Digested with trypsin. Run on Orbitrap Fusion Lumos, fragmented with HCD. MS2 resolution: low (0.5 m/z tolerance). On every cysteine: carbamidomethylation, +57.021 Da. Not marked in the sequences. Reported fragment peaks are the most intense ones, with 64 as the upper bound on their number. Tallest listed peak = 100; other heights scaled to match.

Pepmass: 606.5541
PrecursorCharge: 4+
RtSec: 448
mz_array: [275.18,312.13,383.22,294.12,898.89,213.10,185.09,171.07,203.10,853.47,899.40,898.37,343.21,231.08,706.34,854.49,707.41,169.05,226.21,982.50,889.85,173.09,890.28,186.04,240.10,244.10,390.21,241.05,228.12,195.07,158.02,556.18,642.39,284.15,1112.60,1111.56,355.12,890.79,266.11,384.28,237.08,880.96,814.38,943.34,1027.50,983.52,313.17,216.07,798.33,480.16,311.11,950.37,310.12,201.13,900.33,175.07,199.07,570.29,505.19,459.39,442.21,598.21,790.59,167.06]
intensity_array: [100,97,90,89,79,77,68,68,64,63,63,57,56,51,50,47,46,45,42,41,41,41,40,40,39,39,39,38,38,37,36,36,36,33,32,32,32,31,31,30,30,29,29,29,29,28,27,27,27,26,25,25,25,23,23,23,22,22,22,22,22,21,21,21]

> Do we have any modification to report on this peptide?
No, there is none to report.

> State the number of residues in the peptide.
Residues: 21.

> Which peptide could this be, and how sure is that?
ETVAVKPTENNEEEFTSKDKK
Estimated confidence: very high, 99%
Also possible: -

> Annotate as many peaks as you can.
275.18 y2 +KK
390.21 y3 +D
706.34 y6 +TSK
853.47 y7 +F
982.50 y8 +E
1111.56 y9 +E
898.89 y15^2
231.08 b2 +ET
201.13 b4^2 +VA
790.59 y13-18^2
213.10 b2-18
312.13 b3-18
203.10 a2
983.52 y8+i

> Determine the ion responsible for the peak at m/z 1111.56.
m/z: 1111.56 | Ion: y9 | Description: the last 9 residues (EEFTSKDKK), charge 1+

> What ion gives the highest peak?
m/z 275.18 is due to y2, that is, the last 2 residues (KK), charge 1+.

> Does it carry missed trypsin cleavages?
Cleavage was missed after K18 and K20, for a total of 2.

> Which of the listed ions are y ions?
y2, y3, y6, y7, y8, y9 and y15.